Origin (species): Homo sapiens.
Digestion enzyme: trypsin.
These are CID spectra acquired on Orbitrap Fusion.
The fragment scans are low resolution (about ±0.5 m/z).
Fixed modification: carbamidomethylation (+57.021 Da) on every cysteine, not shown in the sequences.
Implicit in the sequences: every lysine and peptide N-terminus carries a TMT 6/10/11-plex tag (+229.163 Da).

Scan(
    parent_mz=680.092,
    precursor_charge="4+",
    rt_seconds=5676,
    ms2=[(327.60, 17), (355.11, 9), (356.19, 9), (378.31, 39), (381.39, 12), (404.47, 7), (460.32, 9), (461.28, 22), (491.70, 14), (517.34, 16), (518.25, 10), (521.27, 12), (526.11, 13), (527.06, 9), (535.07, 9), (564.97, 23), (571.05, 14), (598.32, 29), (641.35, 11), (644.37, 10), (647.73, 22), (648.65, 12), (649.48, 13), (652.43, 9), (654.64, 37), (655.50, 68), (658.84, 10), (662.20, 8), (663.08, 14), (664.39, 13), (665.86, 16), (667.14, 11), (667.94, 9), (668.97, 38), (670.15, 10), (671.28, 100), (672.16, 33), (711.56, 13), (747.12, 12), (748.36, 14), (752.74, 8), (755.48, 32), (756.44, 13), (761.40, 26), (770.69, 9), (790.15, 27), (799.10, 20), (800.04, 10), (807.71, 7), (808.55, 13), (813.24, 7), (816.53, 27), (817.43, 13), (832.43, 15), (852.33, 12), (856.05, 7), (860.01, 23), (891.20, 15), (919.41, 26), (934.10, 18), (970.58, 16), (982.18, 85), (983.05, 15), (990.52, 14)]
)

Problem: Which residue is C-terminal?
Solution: R = arginine.

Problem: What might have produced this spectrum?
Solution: SSLHTPFSPNSETLASAYHANTR (firm)

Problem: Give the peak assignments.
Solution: 378.31 is b5++; 381.39 is y6++; 461.28 is y4+; 517.34 is b3+; 598.32 is y5+; 755.48 is b5+; 756.44 is b5+ 13C; 761.40 is y6+; 816.53 is y15++; 832.43 is y7+; 860.01 is y16++; 919.41 is y8+; 982.18 is y18++; 990.52 is y9+

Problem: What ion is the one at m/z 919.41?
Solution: The peak at m/z 919.41 belongs to y8+, i.e. the last 8 residues (SAYHANTR), charge 1+.